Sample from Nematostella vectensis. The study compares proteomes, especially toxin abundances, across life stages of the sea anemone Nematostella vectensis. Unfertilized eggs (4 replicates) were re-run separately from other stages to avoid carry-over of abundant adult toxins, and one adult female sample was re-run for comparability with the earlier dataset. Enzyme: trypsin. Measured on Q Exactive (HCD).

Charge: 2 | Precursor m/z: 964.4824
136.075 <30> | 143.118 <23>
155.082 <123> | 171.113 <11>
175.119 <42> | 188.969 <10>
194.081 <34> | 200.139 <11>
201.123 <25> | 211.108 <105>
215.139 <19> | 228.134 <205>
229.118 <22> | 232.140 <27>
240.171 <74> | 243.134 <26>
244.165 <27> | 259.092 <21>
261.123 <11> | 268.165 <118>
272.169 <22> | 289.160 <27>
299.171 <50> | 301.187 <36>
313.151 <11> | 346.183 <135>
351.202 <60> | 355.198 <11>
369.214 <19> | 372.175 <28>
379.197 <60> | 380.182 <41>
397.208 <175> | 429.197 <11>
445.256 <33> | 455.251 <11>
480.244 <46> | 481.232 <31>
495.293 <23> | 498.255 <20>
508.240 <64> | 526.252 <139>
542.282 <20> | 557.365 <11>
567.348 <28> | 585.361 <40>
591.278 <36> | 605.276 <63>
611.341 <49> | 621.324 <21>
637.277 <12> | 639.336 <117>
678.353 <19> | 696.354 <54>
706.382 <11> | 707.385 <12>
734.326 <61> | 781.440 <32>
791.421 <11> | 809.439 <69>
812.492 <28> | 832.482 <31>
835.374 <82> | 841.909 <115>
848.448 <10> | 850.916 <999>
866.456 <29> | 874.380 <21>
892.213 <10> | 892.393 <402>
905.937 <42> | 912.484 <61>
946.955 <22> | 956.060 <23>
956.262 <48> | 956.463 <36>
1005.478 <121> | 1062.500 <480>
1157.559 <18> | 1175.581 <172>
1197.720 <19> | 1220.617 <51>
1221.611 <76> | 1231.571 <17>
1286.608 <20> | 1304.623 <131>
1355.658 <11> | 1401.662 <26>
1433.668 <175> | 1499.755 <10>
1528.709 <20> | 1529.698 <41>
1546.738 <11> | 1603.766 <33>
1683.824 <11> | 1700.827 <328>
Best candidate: VQPGIEELGLGTEC[Carbamidomethyl]VGGGR [almost certain, 99%]
Mods: carbamidomethylation on C14; Calculated mass: 1926.9469 Da; Explained intensity: 74%; Backbone bonds with an ion: 17 of 18; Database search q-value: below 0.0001
Fragment ions: 850.916: y17^2 | 1062.500: y11 | 892.393: y9 | 1700.827: y17 | 228.134: b2 | 1433.668: y14 | 397.208: int PGIE | 1175.581: y12 | 526.252: int PGIEE | 346.183: y4 | 1304.623: y13 | 155.082: int PG | 1005.478: y10 | 268.165: int PGI | 639.336: int PGIEEL | 841.909: y17-H2O^2 | 211.108: b2-NH3 | 835.374: y8 | 605.276: y6 | 734.326: y7 | 175.119: y1 | 905.937: y18-H2O^2 | 445.256: y5 | 1603.766: y16 | 866.456: b8 | 372.175: int IEE | 232.140: y2 | 289.160: y3 | 243.134: int IE | 143.118: int GI-CO | 495.293: b5 | 874.380: y9-H2O | 259.092: int EE | 1286.608: y13-H2O | 215.139: int IE-CO | 1546.738: y15 | 429.197: int GIEE | 200.139: a2 | 171.113: int GI | 848.448: b8-H2O